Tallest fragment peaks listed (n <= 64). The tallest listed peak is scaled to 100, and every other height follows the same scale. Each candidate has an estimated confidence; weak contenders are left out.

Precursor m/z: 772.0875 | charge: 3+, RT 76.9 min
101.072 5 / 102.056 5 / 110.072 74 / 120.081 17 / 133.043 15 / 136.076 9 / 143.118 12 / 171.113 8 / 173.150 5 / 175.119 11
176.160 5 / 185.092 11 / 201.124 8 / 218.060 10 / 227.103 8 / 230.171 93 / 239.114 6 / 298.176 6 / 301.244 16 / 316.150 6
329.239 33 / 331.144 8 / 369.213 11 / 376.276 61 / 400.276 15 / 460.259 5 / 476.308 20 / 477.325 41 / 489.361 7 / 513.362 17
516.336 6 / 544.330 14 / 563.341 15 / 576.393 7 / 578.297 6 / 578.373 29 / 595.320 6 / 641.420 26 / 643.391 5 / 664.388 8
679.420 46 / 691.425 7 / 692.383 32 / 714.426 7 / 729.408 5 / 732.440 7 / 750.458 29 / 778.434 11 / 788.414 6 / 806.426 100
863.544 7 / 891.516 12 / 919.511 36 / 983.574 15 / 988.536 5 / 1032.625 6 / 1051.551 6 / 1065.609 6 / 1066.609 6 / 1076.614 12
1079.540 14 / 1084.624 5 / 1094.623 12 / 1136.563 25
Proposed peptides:
1) [+229.1629]-VFSENLC[+57.0215]GLSDLATTTK[+229.1629] (99%)
Modified residues: a TMT 6/10/11-plex tag on the N-terminus, carbamidomethylation on C7 and a TMT 6/10/11-plex tag on K17 | Formula: C95[13C]8H170N22[15N]2O33S | Calculated mass: 2313.2292 Da | Precursor error: +5.0 ppm | Explained intensity: 69% | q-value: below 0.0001 | Protein match: Myosin-binding protein H (Mybph, P70402) | Location: 346-362 | Observed mass: 2313.241 Da
Labelled peaks: {"376.28": "y(1) +K[+229.1629]", "477.33": "y(2) +T", "578.37": "y(3) +T", "679.42": "y(4) +T", "750.46": "y(5) +A", "863.54": "y(6) +L", "1065.61": "y(8) +SD", "329.24": "b(1) +[+229.1629]-V", "476.31": "b(2) +F", "563.34": "b(3) +S", "692.38": "b(4) +E", "806.43": "b(5) +N", "919.51": "b(6) +L", "1079.54": "b(7) +C[+57.0215]", "1136.56": "b(8) +G", "732.44": "y(5)-H2O", "788.41": "b(5)-H2O", "301.24": "a(1)", "664.39": "a(4)", "778.43": "a(5)", "891.52": "a(6)", "1051.55": "a(7)", "143.12": "internal GL-CO", "171.11": "internal GL", "201.12": "internal LS", "218.06": "internal C[+57.0215]G", "316.15": "internal LSD", "331.14": "internal LC[+57.0215]G", "102.06": "Imm-E", "120.08": "Imm-F", "133.04": "Imm-C(cam)", "230.17": "whole tag", "1066.61": "y(8) 13C"}

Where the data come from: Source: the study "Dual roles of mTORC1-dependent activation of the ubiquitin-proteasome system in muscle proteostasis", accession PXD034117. Origin (species): Mus musculus. Sample conditions: material: skeletal muscle. enzyme=trypsin. The peptides were measured on Q Exactive HF.